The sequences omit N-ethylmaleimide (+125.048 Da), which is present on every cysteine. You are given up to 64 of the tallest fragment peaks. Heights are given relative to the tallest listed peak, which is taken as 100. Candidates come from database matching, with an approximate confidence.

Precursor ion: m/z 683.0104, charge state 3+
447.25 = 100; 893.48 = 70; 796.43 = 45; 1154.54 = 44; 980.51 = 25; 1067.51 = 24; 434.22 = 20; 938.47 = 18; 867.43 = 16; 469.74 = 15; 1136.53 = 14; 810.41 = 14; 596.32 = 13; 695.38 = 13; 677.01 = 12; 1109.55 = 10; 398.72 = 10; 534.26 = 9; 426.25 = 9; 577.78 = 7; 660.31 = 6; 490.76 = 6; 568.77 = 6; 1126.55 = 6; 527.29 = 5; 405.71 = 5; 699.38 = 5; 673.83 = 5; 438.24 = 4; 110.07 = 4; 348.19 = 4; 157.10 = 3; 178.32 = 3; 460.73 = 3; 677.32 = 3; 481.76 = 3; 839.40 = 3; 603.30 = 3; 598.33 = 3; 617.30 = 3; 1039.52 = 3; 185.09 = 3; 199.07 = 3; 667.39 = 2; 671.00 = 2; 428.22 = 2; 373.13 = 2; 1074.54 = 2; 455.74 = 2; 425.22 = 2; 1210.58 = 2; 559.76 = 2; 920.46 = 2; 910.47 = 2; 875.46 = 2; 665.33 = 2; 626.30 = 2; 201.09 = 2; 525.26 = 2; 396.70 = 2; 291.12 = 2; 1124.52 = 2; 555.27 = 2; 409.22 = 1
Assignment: RPSSPAVDGAESPPTATPGPR
ID confidence: 99%
Runners-up: nothing close
Modifications: none; Elemental formula: C86H139N27O31; Theoretical neutral mass: 2046.0130 Da; Precursor error: -1.8 ppm; Matched intensity: 92%; Observed mass: 2046.009 Da
Assignments: 447.25 = y9^2, 893.48 = y9, 796.43 = y8, 1154.54 = b12, 980.51 = y10, 1067.51 = b11, 434.22 = b9^2, 938.47 = b10, 867.43 = b9, 469.74 = b10^2, 1136.53 = b12-H2O, 810.41 = b8, 596.32 = b6, 695.38 = b7, 677.01 = precursor-H2O^3, 1109.55 = y11, 398.72 = y8^2, 534.26 = b11^2, 426.25 = y4, 577.78 = b12^2, 490.76 = y10^2, 568.77 = b12-H2O^2, 1126.55 = a12, 527.29 = y5, 405.71 = b8^2, 699.38 = y7, 438.24 = y9-H2O^2, 348.19 = b7^2, 157.10 = int(PS-CO), 460.73 = b10-H2O^2, 481.76 = y10-H2O^2, 598.33 = y6, 617.30 = b13-H2O^2, 1039.52 = a11, 185.09 = int(PS), 667.39 = a7, 428.22 = b4, 373.13 = int(DGAE), 920.46 = b10-H2O, 910.47 = a10, 626.30 = b13^2, 201.09 = int(AE), 525.26 = b11-H2O^2, 396.70 = b8-H2O^2, 409.22 = y4-NH3

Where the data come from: Species in the dataset: Yarrowia lipolytica and Rhodotorula toruloides. Sample details: strain: IFO0880; material: cells; method: label-free data-dependent acquisition, Orbitrap Fusion Lumos. Protease used: trypsin. Fragmented using HCD.